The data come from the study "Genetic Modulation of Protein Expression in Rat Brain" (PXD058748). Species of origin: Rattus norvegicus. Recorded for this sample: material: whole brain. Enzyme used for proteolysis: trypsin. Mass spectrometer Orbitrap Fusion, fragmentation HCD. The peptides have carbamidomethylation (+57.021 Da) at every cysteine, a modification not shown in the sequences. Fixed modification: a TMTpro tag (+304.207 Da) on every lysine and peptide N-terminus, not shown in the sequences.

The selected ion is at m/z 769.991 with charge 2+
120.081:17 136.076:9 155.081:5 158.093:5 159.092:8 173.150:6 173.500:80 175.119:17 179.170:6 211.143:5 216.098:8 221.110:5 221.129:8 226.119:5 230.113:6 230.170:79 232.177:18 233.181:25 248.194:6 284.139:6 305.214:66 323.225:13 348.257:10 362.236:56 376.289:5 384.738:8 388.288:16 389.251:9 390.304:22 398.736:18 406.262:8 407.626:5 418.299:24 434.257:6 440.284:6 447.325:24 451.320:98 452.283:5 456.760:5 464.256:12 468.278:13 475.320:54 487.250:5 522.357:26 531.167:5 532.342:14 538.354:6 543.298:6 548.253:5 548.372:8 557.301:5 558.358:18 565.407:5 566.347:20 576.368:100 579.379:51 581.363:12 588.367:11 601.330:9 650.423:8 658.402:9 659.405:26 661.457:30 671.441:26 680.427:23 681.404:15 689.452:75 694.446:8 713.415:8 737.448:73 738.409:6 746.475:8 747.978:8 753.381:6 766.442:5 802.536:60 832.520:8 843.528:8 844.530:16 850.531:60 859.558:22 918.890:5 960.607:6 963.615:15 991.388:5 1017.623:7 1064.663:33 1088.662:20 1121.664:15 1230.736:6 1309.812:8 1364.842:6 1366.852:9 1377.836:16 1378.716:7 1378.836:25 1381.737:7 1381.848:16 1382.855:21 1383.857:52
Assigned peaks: 451.320 [y1] | 579.379 [y2] | 680.427 [y3] | 850.531 [y5] | 963.615 [y6] | 418.299 [b1] | 576.368 [b3] | 689.452 [b4] | 746.475 [b5] | 859.558 [b6] | 960.607 [b7] | 1088.662 [b8] | 832.520 [y5-18] | 558.358 [b3-18] | 671.441 [b4-18] | 390.304 [a1] | 548.372 [a3] | 661.457 [a4] | 305.214 [whole tag]
Call: LASLGLTQK
How sure: 99%
Next best: -
Chemical formula: C57[13C]14H125N13[15N]4O19; Matched intensity: 36%; Cleavages seen: 7 of 8; Neutral mass: 1537.967 Da; Order not shown by the fragments: A2-S3